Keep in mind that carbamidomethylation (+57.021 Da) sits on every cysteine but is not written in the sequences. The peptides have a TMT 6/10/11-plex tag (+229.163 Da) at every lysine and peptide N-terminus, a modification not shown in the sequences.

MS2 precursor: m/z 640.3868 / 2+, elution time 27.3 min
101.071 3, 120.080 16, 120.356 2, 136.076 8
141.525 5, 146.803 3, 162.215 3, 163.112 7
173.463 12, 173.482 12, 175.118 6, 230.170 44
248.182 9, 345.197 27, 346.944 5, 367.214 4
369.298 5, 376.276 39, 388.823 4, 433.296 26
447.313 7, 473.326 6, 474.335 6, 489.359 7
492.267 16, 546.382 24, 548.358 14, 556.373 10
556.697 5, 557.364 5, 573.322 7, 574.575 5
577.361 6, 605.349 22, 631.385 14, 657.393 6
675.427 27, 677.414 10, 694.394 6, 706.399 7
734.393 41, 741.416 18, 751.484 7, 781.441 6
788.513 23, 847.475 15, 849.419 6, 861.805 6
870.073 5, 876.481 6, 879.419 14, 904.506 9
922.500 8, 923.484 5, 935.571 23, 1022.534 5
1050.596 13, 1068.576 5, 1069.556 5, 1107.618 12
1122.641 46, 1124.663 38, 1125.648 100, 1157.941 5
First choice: DFLEIGK
Confidence: 99%
Lower-ranked matches: nothing close
Modified residues: only the fixed ones
Molecular formula: C54[13C]8H100N10[15N]2O16
Backbone bonds with an ion: 6 of 6
Protein match: Uncharacterized protein (CHLRE_02g078507v5, A8IAE5)
Location: 221-227
Organism: Chlamydomonas reinhardtii
Annotated peaks:
| m/z | ion |
|---|---|
| 120.080 | imm F |
| 230.170 | whole tag |
| 345.197 | b_1+ |
| 376.276 | y_1+ |
| 433.296 | y_2+ |
| 492.267 | b_2+ |
| 546.382 | y_3+ |
| 577.361 | a_3+ |
| 605.349 | b_3+ |
| 631.385 | precursor-H2O++ |
| 675.427 | y_4+ |
| 706.399 | a_4+ |
| 734.393 | b_4+ |
| 788.513 | y_5+ |
| 847.475 | b_5+ |
| 904.506 | b_6+ |
| 935.571 | y_6+ |

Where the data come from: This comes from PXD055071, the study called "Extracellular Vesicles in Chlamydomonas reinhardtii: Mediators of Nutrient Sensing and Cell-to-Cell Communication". The sample was sourced from Chlamydomonas reinhardtii. Sample details: material: extracellular vesicles from culture medium. Peptides were produced with trypsin as the protease. Acquired on Orbitrap Fusion with HCD.